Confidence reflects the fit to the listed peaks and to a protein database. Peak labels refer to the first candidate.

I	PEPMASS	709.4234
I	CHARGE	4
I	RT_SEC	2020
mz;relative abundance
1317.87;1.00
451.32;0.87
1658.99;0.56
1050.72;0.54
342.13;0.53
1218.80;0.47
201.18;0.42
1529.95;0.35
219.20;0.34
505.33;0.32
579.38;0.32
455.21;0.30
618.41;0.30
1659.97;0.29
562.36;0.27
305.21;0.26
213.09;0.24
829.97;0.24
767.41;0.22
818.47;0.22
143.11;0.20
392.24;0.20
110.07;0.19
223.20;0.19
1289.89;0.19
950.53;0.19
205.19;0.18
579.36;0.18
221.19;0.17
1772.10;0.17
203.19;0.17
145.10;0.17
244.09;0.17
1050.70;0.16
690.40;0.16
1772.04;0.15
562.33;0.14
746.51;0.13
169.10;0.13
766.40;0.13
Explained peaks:
451.32	y1 +K(itraq8)
579.38	y2 +Q
950.53	y5 +DQQ
392.24	b1 +(itraq8)-S
505.33	b2 +I
618.41	b3 +I
1050.72	b4 +K(itraq8)
1218.80	b6 +PA
1317.87	b7 +V
1529.95	b9 +PD
1658.99	b10 +E
1772.10	b11 +I
562.36	y2-NH3
690.40	y3-NH3
818.47	y4-NH3
169.10	internal PA
213.09	internal PD
244.09	internal DQ
342.13	internal PDE
455.21	internal PDEI
305.21	cleaved tag
Top hit: (itraq8)-SIIK(itraq8)PAVPDEIIDQQQK(itraq8), probability 0.99
Molecular formula: C106[13C]21H216N31[15N]3O37
Calculated mass: 2833.6681 Da
Error: -1.3 ppm
Intensity explained: 66%
Cleavages seen: 12 of 16
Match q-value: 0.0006
Source protein: HP domain-containing protein (AVIL, A0ABI7X9F4)
Residues: 231-247
Species: Felis catus
Residues whose order the peaks leave open: P5-A6, P8-D9, D13-Q15

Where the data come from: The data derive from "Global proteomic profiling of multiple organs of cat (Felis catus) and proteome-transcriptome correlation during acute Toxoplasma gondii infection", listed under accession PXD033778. Sample source (organism): Felis catus. Experimental condition: time: 7 days post-infection. The peptides come from proteins digested with trypsin. The mass spectrometer was TripleTOF 5600.